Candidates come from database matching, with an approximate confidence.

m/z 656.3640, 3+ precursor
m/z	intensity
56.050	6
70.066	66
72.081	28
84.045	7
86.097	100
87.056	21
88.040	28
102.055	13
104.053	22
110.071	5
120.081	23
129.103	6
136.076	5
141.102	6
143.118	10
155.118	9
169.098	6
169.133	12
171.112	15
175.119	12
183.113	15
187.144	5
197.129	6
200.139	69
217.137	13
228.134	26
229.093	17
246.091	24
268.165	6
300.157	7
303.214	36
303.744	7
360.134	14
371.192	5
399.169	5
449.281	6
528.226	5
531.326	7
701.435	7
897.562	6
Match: NLNNMLGLEAPVAVIDKR
Match confidence: 90%
PTMs: none
Elemental formula: C85H147N25O26S
Mass error: +1.6 ppm
Matched intensity: 85%
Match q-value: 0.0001
Source protein: Ribose-phosphate pyrophosphokinase (prsA, A0A3F3HGJ3)
Protein's organism: Fructobacillus tropaeoli
Precursor neutral mass: 1966.070 Da
Residues whose order the peaks leave open: N1-L2, N3-A10, P11-V12, A13-V14, I15-D16
Peak assignments: 70.07 [immonium P], 72.08 [immonium V], 84.05 [immonium E-H2O], 86.10 [immonium L/I], 87.06 [a1], 88.04 [immonium D], 102.06 [immonium E], 104.05 [immonium M], 141.10 [int(AP-CO)], 143.12 [int(LG-CO)], 169.10 [int(AP)], 169.13 [int(PV-CO)], 171.11 [int(LG)], 175.12 [y1], 197.13 [int(PV)], 200.14 [a2], 228.13 [b2], 229.09 [int(NN)], 246.09 [int(NM)], 268.17 [int(APV)], 300.16 [int(GLE)], 303.21 [y2], 360.13 [int(NNM)], 371.19 [int(GLEA)], 449.28 [y8 2+], 531.33 [y4], 701.44 [y6], 897.56 [y8]

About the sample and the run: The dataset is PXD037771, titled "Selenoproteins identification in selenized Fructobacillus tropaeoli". In terms of species, the sample is from Fructobacillus tropaeoli. Recorded for this sample: strain: CRL 2034; material: cell-free extract; medium: MRSf; time: 24 h growth; extract: size-exclusion chromatography selenium peak fraction, trypsin digest. Proteins were digested with trypsin. The mass spectrometer used was Q Exactive HF, with HCD as the fragmentation method.